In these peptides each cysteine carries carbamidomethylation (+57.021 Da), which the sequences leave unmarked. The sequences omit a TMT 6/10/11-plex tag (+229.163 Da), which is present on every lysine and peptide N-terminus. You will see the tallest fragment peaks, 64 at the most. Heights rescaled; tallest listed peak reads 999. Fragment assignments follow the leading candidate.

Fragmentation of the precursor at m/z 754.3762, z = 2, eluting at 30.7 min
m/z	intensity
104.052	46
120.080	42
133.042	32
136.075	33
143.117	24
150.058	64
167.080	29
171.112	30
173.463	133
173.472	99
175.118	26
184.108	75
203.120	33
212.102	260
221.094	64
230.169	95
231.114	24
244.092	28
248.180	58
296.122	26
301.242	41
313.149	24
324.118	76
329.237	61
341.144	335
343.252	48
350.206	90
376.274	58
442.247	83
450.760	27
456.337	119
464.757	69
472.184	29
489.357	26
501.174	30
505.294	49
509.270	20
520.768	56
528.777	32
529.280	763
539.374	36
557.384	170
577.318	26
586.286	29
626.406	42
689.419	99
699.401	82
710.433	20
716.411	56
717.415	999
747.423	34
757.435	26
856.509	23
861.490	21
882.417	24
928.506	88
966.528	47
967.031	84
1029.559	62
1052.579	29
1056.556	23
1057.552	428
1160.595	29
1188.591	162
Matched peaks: 150.058: y1 +M | 221.094: y2 +A | 343.252: b1 +I | 456.337: b2 +I | 557.384: b3 +T | 717.415: b4 +C | 928.506: b6 +PN | 1057.552: b7 +E | 1188.591: b8 +M | 539.374: b3-18 | 699.401: b4-18 | 689.419: a4 | 1029.559: a7 | 1160.595: a8 | 341.144: PNE internal | 472.184: PNEM internal | 501.174: CPNE internal | 104.052: imm(M) | 133.042: imm(C(cam)) | 230.169: tag ion
Sequence: IITCPNEMVAM
Probability: 99%
Lower-ranked matches: none
Modifications: only the fixed ones
Elemental formula: C61[13C]4H111N14[15N]O19S3
Theoretical neutral mass: 1506.7447 Da
Share of listed intensity explained: 51%
Bonds covered: 9 of 10
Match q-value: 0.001
Observed mass: 1506.738 Da
Cleavage: one end was not made by the enzyme

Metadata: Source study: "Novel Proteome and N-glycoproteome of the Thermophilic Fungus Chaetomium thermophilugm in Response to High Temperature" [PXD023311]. Species sampled: Thermochaetoides thermophila. Recorded for this sample: strain: CGMCC 3.17990; material: mycelium; medium: CCM medium; time: 3 days growth; temperature: 30, 50 and 55 °C mixed in one TMT set; fraction: 3. Peptides were generated by digestion with trypsin. Setup: Q Exactive Plus, HCD.